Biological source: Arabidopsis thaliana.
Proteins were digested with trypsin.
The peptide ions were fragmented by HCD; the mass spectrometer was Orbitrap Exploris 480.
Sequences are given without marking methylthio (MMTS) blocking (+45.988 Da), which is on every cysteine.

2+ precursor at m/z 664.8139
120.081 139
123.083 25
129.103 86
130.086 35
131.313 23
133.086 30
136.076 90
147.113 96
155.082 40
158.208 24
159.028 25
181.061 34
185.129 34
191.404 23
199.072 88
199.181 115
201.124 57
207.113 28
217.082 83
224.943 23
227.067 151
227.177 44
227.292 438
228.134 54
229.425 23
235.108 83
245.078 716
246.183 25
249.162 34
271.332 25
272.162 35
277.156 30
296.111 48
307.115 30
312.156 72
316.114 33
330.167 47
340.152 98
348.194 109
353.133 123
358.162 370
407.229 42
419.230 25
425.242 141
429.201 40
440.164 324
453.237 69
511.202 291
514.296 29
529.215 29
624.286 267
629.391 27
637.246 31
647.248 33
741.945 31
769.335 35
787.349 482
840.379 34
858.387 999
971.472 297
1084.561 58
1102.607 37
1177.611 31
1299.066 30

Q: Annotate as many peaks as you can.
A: [(129.103, "y1-H2O"), (130.086, "y1-NH3"), (136.076, "imm(Y)"), (147.113, "y1"), (185.129, "int IA"), (199.181, "int LI-CO"), (207.113, "int AY-CO"), (217.082, "a2"), (227.067, "b2-H2O"), (227.177, "int LI"), (235.108, "int AY"), (245.078, "b2"), (249.162, "int YL-CO"), (272.162, "int LAS"), (277.156, "int YL"), (296.111, "y2"), (330.167, "a3"), (340.152, "b3-H2O"), (348.194, "int IAY"), (353.133, "y3"), (358.162, "b3"), (419.230, "int AYLA"), (440.164, "y4"), (453.237, "b4-H2O"), (511.202, "y5"), (624.286, "y6"), (769.335, "y7-H2O"), (787.349, "y7"), (840.379, "y8-H2O"), (858.387, "y8"), (971.472, "y9"), (1084.561, "y10")]

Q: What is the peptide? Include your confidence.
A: EDLIAYLASGCK
Confidence in the match: 99%

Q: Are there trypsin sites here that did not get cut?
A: None.

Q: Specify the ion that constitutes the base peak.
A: The peak at m/z 858.387 is y8: the last 8 residues (AYLASGCK), charge 1+.

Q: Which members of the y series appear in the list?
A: y1, y2, y3, y4, y5, y6, y7, y8, y9 and y10.

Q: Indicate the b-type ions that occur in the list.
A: b2 and b3.